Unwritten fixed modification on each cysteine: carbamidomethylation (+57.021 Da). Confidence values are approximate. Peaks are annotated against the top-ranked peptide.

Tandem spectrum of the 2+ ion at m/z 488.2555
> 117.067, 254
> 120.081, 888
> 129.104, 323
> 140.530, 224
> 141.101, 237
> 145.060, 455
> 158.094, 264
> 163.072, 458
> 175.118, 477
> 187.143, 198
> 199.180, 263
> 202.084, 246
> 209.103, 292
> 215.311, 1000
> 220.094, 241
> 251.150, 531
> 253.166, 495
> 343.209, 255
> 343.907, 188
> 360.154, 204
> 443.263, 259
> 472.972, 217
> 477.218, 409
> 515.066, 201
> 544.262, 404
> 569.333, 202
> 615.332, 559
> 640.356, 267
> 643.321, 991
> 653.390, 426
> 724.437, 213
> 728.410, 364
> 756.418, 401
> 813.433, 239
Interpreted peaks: y2 +SG = 163.072, y3 +G = 220.094, b5 = 544.262, b7 +VI = 756.418, b8 +G = 813.433, y2-H2O = 145.060, y3-H2O = 202.084
Proposed sequence: RVACGVIGSG
Match probability: 90%
Lower-ranked matches: none
Calculated monoisotopic mass: 974.4967 Da | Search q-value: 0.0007 | Organism: Mycobacterium tuberculosis

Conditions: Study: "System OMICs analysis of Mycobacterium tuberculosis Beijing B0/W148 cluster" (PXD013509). The sample was taken from Mycobacterium tuberculosis. Sample conditions: material: cells; medium: Middlebrook 7H9 with OADC; extract: whole-cell lysate, in-gel trypsin digest. Cleavage enzyme: trypsin. Instrument of acquisition: Q Exactive.